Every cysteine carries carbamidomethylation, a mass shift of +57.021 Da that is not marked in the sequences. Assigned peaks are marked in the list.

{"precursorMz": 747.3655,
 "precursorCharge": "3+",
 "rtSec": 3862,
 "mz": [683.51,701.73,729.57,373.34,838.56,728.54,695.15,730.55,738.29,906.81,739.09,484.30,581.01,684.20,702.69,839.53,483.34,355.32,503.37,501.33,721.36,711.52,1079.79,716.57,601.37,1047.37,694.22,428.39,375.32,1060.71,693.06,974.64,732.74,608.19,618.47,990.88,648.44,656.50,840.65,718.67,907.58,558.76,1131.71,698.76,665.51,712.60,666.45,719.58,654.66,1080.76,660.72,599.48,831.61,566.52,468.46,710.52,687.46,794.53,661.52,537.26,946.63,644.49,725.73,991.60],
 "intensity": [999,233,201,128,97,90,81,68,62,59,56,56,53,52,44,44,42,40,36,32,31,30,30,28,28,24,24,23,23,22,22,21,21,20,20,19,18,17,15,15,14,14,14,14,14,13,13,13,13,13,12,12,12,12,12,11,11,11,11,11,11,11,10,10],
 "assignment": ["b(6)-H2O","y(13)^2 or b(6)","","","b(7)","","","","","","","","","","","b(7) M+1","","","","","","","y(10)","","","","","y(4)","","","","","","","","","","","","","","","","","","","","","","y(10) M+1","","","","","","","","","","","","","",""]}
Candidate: TCRPEGHPPQ[Deamidated]PEAPQEPALK [weak, 40%] or TCRPEGHPPQPEAPQ[Deamidated]EPALK [very weak, 20%] or none of these [weak, 40%]
Positional isomers that this scan does not fully resolve.
Neutral mass: 2239.075 Da

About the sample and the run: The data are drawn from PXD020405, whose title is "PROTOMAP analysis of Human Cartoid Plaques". Species sampled: Homo sapiens. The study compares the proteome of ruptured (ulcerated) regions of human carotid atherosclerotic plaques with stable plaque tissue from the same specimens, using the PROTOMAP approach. 100 µg protein extract separated on 10% SDS-PAGE; each lane cut into 22 bands, in-gel trypsin digestion; label-free LC-MS/MS on LTQ or LTQ Orbitrap Velos. Experimental condition: material: carotid atherosclerotic plaque tissue; clinical group: carotid atherosclerosis; method: SDS-PAGE in-gel tryptic digest, label-free LC-MS/MS; fraction: gel band 7. The protein sample was treated with trypsin for digestion. Fragmented by CID. Fragment tolerance: 0.5 m/z.